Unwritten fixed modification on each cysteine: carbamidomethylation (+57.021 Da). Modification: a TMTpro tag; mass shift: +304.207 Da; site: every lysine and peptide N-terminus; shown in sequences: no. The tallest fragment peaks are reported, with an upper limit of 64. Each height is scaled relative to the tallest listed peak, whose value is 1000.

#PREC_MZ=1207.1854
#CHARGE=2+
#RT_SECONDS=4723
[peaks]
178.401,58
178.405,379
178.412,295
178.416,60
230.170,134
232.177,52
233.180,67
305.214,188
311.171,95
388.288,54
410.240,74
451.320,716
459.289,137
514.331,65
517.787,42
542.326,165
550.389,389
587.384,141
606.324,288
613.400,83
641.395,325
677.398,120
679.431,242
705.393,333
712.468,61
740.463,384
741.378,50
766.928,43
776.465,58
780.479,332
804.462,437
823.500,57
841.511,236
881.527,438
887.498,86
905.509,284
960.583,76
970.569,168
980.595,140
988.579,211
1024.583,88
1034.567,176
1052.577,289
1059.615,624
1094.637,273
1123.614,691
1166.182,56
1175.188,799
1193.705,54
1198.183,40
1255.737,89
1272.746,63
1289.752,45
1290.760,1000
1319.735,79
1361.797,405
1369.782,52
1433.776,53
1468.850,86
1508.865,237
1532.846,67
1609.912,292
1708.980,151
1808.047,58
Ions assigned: 305.214: whole tag, 311.171: int PVN, 410.240: int PVNV, 451.320: y(1), 459.289: b(2), 542.326: b(3)-CH4SO, 550.389: y(2), 606.324: b(3), 641.395: b(4)-CH4SO, 677.398: a(4), 679.431: y(3), 705.393: b(4), 740.463: b(5)-CH4SO, 776.465: a(5), 780.479: y(4), 804.462: b(5), 841.511: b(6)-CH4SO, 881.527: y(5), 887.498: b(6)-H2O, 905.509: b(6), 980.595: y(6), 988.579: b(7)-CH4SO, 1024.583: a(7), 1034.567: b(7)-H2O, 1052.577: b(7), 1059.615: b(8)-CH4SO, 1094.637: y(7), 1123.614: b(8), 1175.188: prec-CH4SO++, 1193.705: y(8), 1198.183: prec-H2O++, 1255.737: b(10)-CH4SO, 1272.746: y(9)-H2O, 1290.760: y(9), 1319.735: b(10), 1361.797: y(10), 1369.782: b(11)-CH4SO, 1433.776: b(11), 1468.850: b(12)-CH4SO, 1508.865: y(11), 1532.846: b(12), 1609.912: y(12), 1708.980: y(13), 1808.047: y(14)
Rank 1: PGM[+15.9949]VVTFAPVNVTTEVK
Estimated confidence: almost certain, 98%
Lower-ranked matches: none
PTMs: oxidation on M3
Mass error: -0.9 ppm
Explained intensity: 85%
Bond coverage: 15 of 16
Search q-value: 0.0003
Observed mass: 2412.356 Da
Residues the ladder does not order: P1-G2

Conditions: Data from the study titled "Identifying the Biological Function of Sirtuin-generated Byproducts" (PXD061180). Species sampled: Homo sapiens. Protease used: trypsin. Instrument: Orbitrap Fusion Lumos; fragmentation: HCD.